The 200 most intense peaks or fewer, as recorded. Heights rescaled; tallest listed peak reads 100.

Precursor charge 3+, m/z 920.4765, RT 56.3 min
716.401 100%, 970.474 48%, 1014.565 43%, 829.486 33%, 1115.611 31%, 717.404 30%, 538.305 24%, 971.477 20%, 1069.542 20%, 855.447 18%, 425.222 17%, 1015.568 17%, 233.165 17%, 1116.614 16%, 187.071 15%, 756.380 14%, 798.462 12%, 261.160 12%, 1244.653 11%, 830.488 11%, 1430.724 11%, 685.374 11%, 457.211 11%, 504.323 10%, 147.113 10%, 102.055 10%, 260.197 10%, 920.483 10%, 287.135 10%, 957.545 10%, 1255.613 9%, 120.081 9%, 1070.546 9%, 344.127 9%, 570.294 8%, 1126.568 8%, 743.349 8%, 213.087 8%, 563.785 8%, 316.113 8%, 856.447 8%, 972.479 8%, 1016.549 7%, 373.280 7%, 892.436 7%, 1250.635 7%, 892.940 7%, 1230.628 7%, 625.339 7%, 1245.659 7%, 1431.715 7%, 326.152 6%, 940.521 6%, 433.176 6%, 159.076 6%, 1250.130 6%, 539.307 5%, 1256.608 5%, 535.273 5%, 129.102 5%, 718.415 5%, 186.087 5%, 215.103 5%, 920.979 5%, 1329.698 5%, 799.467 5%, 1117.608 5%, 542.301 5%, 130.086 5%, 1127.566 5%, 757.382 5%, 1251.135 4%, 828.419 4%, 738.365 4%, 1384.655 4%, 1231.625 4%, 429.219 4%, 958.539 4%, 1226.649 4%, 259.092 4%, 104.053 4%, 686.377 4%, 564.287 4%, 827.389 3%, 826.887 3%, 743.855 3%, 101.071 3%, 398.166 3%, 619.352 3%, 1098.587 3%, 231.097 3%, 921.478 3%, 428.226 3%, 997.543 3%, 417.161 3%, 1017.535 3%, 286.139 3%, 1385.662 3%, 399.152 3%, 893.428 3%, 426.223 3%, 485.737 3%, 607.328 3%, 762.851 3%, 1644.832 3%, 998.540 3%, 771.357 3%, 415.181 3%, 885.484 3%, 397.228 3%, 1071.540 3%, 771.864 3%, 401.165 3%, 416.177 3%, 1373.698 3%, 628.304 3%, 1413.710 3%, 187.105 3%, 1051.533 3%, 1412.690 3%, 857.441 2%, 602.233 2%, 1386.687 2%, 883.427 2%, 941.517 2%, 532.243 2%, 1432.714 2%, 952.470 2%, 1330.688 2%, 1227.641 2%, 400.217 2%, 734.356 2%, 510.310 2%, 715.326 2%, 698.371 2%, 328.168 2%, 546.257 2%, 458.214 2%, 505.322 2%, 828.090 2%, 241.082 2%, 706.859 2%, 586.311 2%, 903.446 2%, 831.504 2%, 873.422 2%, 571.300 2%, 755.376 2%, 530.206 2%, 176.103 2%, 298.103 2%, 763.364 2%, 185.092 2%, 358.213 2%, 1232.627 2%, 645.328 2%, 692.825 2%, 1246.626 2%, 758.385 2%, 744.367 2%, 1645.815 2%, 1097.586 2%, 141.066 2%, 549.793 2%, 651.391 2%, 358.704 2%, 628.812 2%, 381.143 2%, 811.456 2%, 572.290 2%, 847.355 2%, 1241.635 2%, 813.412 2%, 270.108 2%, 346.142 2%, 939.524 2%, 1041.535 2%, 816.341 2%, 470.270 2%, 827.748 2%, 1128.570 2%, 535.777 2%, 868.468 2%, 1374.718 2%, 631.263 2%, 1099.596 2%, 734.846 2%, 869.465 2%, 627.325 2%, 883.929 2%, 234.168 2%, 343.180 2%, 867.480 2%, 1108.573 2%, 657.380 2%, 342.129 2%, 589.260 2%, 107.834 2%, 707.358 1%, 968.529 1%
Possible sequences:
- LFPPMVISMVDVGEETGQLPDMLLK (99%)
Mods: none
Chemical formula: C124H203N27O37S3
Precursor mass error: +2.9 ppm
Matched intensity: 63%
Organism: Akkermansia muciniphila
Order not fixed by the main ion series: L1-F2, P4-M5, M9-V10, E15-T16
What each peak is:
- 101.071: Imm-Q
- 102.055: Imm-E
- 104.053: Imm-M
- 120.081: Imm-F
- 129.102: y1-H2O
- 130.086: y1-NH3
- 141.066: int. TG-H2O
- 147.113: y1
- 159.076: int. TG
- 185.092: int. PD-CO
- 186.087: int. GQ
- 187.071: int. GE
- 213.087: int. PD
- 215.103: int. VD
- 231.097: int. ET
- 233.165: a2
- 234.168: a2 iso1
- 241.082: int. EE-H2O
- 259.092: int. EE
- 260.197: y2
- 261.160: b2
- 286.139: int. VGE
- 287.135: int. TGQ
- 298.103: int. GEE-H2O
- 316.113: int. GEE
- 326.152: int. PPM
- 328.168: int. PMV
- 344.127: int. PDM
- 346.142: int. MVD
- 358.213: b3
- 358.704: y6²⁺
- 373.280: y3
- 400.217: int. TGQL
- 401.165: int. DVGE
- 415.181: int. VGEE
- 416.177: int. ETGQ
- 417.161: int. GEET
- 425.222: int. PPMV
- 426.223: int. PPMV iso1
- 433.176: int. SMVD
- 457.211: int. LPDM
- 458.214: int. LPDM iso1
- 470.270: y8-H2O²⁺
- 504.323: y4
- 505.322: y4 iso1
- 538.305: int. PPMVI
- 539.307: int. PPMVI iso1
- 549.793: y10-NH3²⁺
- 570.294: int. PDMLL
- 571.300: int. PDMLL iso1
- 586.311: b5
- 619.352: y5
- 625.339: int. PPMVIS
- 657.380: a6
- 685.374: b6
- 686.377: b6 iso1
- 706.859: y13-H2O²⁺
- 707.358: y13-H2O²⁺ iso1
- 716.401: y6
- 717.404: y6 iso1
- 798.462: b7
- 799.467: b7 iso1
- 829.486: y7
- 830.488: y7 iso1
- 867.480: b8-H2O
- 885.484: b8
- 939.524: y8-H2O
- 940.521: y8-NH3
- 941.517: y8-NH3 iso1
- 957.545: y8
- 997.543: y9-NH3
- 998.540: y9-NH3 iso1
- 1014.565: y9
- 1015.568: y9 iso1
- 1097.586: b10-H2O
- 1098.587: y10-NH3
- 1099.596: y10-NH3 iso1
- 1115.611: b10
- 1116.614: b10 iso1
- 1117.608: b10 iso2
- 1226.649: y11-H2O
- 1227.641: y11-H2O iso1
- 1230.628: b11
- 1231.625: b11 iso1
- 1232.627: b11 iso2
- 1244.653: y11
- 1245.659: y11 iso1
- 1250.130: y23²⁺
- 1250.635: y23²⁺ iso1
- 1251.135: y23²⁺ iso2
- 1329.698: b12
- 1373.698: y12
- 1413.710: y13-NH3
- 1430.724: y13

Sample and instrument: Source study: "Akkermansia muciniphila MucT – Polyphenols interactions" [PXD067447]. The sample analysed here came from Akkermansia muciniphila ATCC BAA-835. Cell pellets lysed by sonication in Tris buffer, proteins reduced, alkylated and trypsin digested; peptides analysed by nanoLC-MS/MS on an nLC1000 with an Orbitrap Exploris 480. Experimental condition: strain: MucT (ATCC BAA-835); material: cells; medium: basal medium; treatment: vehicle control; time: 21 h. Digested with trypsin. Mass spectrometer Orbitrap Exploris 480, fragmentation HCD.